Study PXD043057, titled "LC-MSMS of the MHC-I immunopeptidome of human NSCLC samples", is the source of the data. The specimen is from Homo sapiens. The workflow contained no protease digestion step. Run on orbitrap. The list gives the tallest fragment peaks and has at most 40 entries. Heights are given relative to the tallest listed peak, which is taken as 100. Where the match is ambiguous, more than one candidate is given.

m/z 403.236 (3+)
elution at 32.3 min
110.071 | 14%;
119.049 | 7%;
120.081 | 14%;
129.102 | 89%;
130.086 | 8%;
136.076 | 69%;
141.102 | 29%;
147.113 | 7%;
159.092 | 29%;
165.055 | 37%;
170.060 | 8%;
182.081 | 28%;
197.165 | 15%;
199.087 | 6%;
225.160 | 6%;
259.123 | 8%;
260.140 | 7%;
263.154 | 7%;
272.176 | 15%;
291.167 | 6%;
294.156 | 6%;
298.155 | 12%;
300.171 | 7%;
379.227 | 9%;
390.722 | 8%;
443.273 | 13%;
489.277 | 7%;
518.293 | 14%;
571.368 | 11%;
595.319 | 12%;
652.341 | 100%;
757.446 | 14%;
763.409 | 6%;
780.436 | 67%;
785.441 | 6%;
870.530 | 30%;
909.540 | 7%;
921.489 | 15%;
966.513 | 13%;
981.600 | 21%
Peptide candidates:
1. KLWKGARSVY (confident, 99%)
Matched intensity: 47%; Bonds covered: 5 of 9; Source protein: E3 ubiquitin-protein ligase UBR2 (UBR2, Q8IWV8); Location: 361-370; Protein's organism: Homo sapiens; Order taken from the database: K1-L2, A6-V9
Explained peaks: {"imm(Y)": 136.08, "imm(W)": 159.09, "y1": 182.08, "b2-NH3": 225.16, "LW-CO internal": 272.18, "LW internal": 300.17, "y7++": 390.72, "y5": 595.32, "y6": 652.34, "y7-NH3": 763.41, "y7": 780.44, "b8-H2O": 909.54, "y8": 966.51}